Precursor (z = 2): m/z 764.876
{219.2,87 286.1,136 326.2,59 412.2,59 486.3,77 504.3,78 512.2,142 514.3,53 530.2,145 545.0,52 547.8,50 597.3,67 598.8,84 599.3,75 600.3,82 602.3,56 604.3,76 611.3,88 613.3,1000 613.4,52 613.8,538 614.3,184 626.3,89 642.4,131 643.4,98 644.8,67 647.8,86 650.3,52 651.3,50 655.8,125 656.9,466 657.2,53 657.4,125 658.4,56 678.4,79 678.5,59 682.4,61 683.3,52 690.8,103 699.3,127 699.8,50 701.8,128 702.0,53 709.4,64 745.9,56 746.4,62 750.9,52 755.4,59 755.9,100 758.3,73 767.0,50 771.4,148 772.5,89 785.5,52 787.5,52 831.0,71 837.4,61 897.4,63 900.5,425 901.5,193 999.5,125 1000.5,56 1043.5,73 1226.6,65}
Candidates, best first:
* ESSPEVEERPAVSL (99%)
Formula: C64H105N17O26; Share of listed intensity explained: 52%; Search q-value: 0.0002; From protein: Serine/arginine repetitive matrix protein 2 (SRRM2, Q9UQ35); Protein positions: 1269-1282; Taxon: Homo sapiens; Precursor neutral mass: 1527.737 Da
Annotation:
219.2: y2+
286.1: b3-H2O+
486.3: y5+
512.2: b5-H2O+
530.2: b5+
611.3: b6-H2O+
613.3: y11++
642.4: y6+
655.8: b12++
656.9: y12++
699.3: b13++
755.9: prec-H2O++
758.3: b7+
771.4: y7+
772.5: y7+ M+1
900.5: y8+
901.5: y8+ M+1
999.5: y9+
1000.5: y9+ M+1
1043.5: b9+

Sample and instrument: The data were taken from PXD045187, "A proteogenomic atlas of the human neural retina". Taxonomy: Homo sapiens. Recorded for this sample: material: neural retina; clinical group: healthy (no visual impairment). Proteins were proteolysed with chymotrypsin. Mass spectrometer: timsTOF Pro 2. Fragment tolerance: 0.5 m/z.